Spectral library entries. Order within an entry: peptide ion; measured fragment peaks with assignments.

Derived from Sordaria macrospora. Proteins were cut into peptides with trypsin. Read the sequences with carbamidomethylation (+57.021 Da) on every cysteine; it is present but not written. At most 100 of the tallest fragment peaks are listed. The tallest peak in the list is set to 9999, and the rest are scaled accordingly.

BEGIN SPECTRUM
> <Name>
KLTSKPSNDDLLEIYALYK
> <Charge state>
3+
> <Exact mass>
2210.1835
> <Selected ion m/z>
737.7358
#MZ | I(rel) | Ion
157.098 | 339 | 
168.540 | 176 | 
169.363 | 175 | 
179.949 | 170 | 
185.128 | 359 | internal-AL
189.087 | 217 | internal-TS
197.128 | 338 | internal-LT-H2O
197.165 | 1555 | 
215.139 | 1088 | internal-LT
219.150 | 172 | 
224.175 | 475 | b2-H2O
225.159 | 391 | b2-NH3
227.173 | 176 | internal-LL
235.108 | 879 | internal-YA
242.187 | 1509 | b2
243.134 | 1149 | internal-LE
249.159 | 438 | internal-IY-CO
277.153 | 525 | internal-IY
284.159 | 234 | 
292.165 | 348 | y2-H2O
310.177 | 5063 | y2
317.183 | 229 | internal-TSK
343.232 | 487 | b3
348.192 | 1622 | internal-IYA
356.217 | 385 | internal-LLE
375.240 | 216 | 
396.524 | 221 | 
402.272 | 245 | a4
406.196 | 279 | internal-EIY
412.254 | 224 | b4-H2O
413.235 | 231 | b4-NH3
414.164 | 475 | internal-PSND
423.262 | 2126 | y3
430.266 | 467 | b4
431.261 | 2204 | 
459.223 | 437 | 
477.237 | 1634 | internal-EIYA
486.772 | 243 | 
494.294 | 2954 | y4
529.191 | 2098 | internal-PSNDD
534.774 | 317 | b10-H2O++
535.264 | 340 | b10-NH3++
540.348 | 248 | b5-H2O
558.357 | 2556 | b5
562.325 | 398 | 
586.326 | 348 | 
590.316 | 1546 | 
600.313 | 345 | b11++
624.262 | 270 | 
642.284 | 328 | 
657.359 | 5449 | y5
671.438 | 260 | 
747.396 | 363 | 
753.377 | 313 | 
770.450 | 5483 | y6
827.919 | 305 | 
843.426 | 330 | 
845.367 | 760 | 
858.402 | 397 | 
867.383 | 324 | 
881.474 | 825 | y7-H2O
899.484 | 9999 | y7
958.446 | 2098 | 
963.487 | 379 | 
964.475 | 484 | 
971.502 | 562 | b9
986.023 | 449 | 
1002.398 | 426 | 
1012.571 | 7011 | y8
1042.546 | 615 | 
1068.511 | 588 | b10-H2O
1071.528 | 1271 | 
1072.516 | 438 | 
1086.526 | 2580 | b10
1125.655 | 928 | y9
1126.643 | 1395 | 
1182.597 | 473 | b11-NH3
1199.624 | 746 | b11
1200.606 | 884 | 
1240.679 | 989 | y10
1313.685 | 713 | 
1442.732 | 575 | 
1636.784 | 393 | y14-NH3
1653.815 | 1615 | y14
1654.854 | 2900 | 
END SPECTRUM
Estimated confidence: 99%